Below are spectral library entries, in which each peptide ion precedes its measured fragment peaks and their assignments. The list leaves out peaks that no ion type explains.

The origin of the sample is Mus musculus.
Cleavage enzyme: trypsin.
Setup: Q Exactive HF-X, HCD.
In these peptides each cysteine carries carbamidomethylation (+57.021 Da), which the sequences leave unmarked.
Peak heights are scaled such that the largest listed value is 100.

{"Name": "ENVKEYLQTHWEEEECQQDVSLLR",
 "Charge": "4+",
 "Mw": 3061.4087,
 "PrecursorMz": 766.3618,
 "ions": [[101.071, 30, "imm(Q)"], [102.055, 30, "a1+"], [110.071, 10, "imm(H)"], [133.043, 46, "imm(C(cam))"], [136.076, 28, "imm(Y)"], [175.120, 26, "y1+"], [244.094, 21, "b2+"], [288.203, 17, "y2+"], [289.097, 21, "internal CQ"], [401.288, 17, "y3+"], [488.319, 97, "y4+"], [587.389, 63, "y5+"], [702.416, 100, "y6+"], [779.373, 14, "b12++"], [813.447, 17, "y7-NH3+"], [830.477, 60, "y7+"], [834.897, 11, "b13-H2O++"], [835.382, 10, "b13-NH3++"], [843.891, 32, "b13++"], [899.409, 17, "b14-H2O++"], [908.415, 59, "b14++"], [941.518, 14, "y8-NH3+"], [958.539, 17, "y8+"], [963.935, 19, "b15-H2O++"], [964.425, 26, "b15-NH3++"], [972.936, 66, "b15++"], [1052.945, 15, "b16++"]]}
Chance of being right: 0.99

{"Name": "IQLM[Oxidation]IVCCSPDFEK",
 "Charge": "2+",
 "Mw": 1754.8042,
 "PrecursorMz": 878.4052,
 "ions": [[101.071, 12, "imm(Q)"], [120.081, 13, "imm(F)"], [129.102, 48, "y1-H2O+"], [147.113, 18, "y1+"], [225.124, 20, "b2-NH3+"], [242.150, 100, "b2+"], [261.127, 47, "internal LM[Oxidation]"], [355.235, 35, "b3+"], [374.208, 30, "internal LM[Oxidation]I"], [423.225, 15, "y3+"], [438.270, 10, "b4-CH4SO+"], [502.271, 47, "b4+"], [635.303, 54, "y5+"], [722.334, 22, "y6+"], [757.840, 10, "y12++"], [812.867, 13, "y13-H2O++"], [874.456, 12, "b7+"], [882.357, 25, "y7+"], [1042.397, 86, "y8+"], [1141.463, 82, "y9+"], [1254.555, 54, "y10+"], [1337.596, 16, "y11-CH4SO+"], [1401.579, 25, "y11+"], [1450.664, 24, "y12-CH4SO+"], [1514.676, 26, "y12+"]]}
Chance of being right: 0.90

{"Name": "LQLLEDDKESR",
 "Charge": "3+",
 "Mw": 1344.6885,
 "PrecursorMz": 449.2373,
 "ions": [[102.055, 8, "imm(E)"], [175.119, 14, "y1+"], [224.139, 7, "b2-H2O+"], [225.123, 8, "b2-NH3+"], [242.150, 20, "b2+"], [262.152, 12, "y2+"], [375.177, 100, "y6++"], [391.195, 7, "y3+"], [430.691, 8, "y7-H2O++"], [439.697, 11, "y7++"], [496.239, 22, "y8++"], [519.289, 9, "y4+"], [543.778, 14, "y9-H2O++"], [552.780, 25, "y9++"], [607.806, 7, "y10-H2O++"], [608.296, 27, "y10-NH3++"], [749.346, 59, "y6+"], [878.385, 24, "y7+"], [991.468, 9, "y8+"]]}
Chance of being right: 0.99